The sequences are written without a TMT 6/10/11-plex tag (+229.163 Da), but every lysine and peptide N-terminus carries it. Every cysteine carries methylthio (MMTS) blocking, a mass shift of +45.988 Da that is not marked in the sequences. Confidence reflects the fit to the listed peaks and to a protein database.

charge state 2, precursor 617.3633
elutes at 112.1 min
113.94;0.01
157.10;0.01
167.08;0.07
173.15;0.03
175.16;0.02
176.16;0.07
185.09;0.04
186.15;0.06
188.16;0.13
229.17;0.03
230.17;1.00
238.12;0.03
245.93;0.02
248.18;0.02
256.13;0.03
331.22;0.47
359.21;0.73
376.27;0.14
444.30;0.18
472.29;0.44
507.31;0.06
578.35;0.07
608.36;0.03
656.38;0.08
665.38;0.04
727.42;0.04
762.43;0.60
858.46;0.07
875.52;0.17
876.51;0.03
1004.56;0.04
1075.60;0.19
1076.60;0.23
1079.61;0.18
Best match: ELPSAMK
Match probability: 99%
Could also be: none
Elemental formula: C49[13C]8H98N10[15N]2O15S
Calculated monoisotopic mass: 1232.7204 Da
Matched intensity: 81%
Interpreted peaks: 376.27 y1+, 507.31 y2+, 578.35 y3+, 665.38 y4+, 762.43 y5+, 875.52 y6+, 359.21 b1+, 472.29 b2+, 656.38 b4+, 727.42 b5+, 858.46 b6+, 331.22 a1+, 444.30 a2+, 608.36 p-H2O++, 157.10 internal PS-CO, 167.08 internal PS-H2O, 185.09 internal PS, 238.12 internal PSA-H2O, 256.13 internal PSA, 230.17 tag ion

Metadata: The study covers Mus musculus and Rattus norvegicus. Protease: trypsin. The instrument in this experiment was Q Exactive HF.